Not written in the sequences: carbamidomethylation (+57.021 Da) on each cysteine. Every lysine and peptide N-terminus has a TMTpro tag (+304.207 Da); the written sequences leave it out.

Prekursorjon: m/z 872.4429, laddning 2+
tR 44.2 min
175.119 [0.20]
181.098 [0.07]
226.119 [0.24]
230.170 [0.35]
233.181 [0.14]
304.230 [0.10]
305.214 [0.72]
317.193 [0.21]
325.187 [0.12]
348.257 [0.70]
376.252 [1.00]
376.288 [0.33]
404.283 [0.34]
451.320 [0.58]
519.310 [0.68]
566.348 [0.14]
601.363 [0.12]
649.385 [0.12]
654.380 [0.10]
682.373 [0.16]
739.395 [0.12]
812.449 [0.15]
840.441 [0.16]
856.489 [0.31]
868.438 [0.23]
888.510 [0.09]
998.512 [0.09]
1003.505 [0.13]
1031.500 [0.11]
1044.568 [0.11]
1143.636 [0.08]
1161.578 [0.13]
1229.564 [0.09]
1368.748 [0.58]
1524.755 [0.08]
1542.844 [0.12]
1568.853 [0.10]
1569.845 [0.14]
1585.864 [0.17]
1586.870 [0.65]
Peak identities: {"tag ion": 305.214, "b2": 519.310, "y1": 451.320, "b1": 404.283, "a1": 376.288, "b5": 868.438, "b3": 682.373, "a5": 840.441, "y4-CH4SO": 812.449, "y2": 566.348, "y7-CH4SO": 1161.578, "a6": 1003.505, "y3-CH4SO": 649.385, "b4": 739.395, "b6": 1031.500, "a3": 654.380, "b8-CH4SO": 1229.564, "y6-CH4SO": 998.512}
Plausible peptides:
1) VDYGEYM(+15.99)DK - 99%
PTMs: oxidation on M7 | Chemical formula: C65[13C]14H120N12[15N]4O25S | Calculated mass: 1742.8682 Da | Error: +1.7 ppm | Explained intensity: 44% | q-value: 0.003 | Protein: Single-stranded DNA-binding protein, mitochondrial (Ssbp1, P28042) | Protein positions: 114-122 | Order not fixed by the main ion series: none
Likely co-fragmented peptide: APQVSTPTLVEAAR [z=2] - y1 175.119, y3 317.193, b3 601.363, y8 856.489, b6 888.510, y10 1044.568, y11 1143.636, y13 1368.748

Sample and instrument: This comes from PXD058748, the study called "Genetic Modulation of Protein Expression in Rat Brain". Organism(s): Rattus norvegicus. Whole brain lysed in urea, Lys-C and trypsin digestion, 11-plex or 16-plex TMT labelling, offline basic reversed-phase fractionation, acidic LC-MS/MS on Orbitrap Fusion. Experimental condition: material: whole brain. enzyme=trypsin. The peptide ions were fragmented by HCD; the mass spectrometer was Orbitrap Fusion.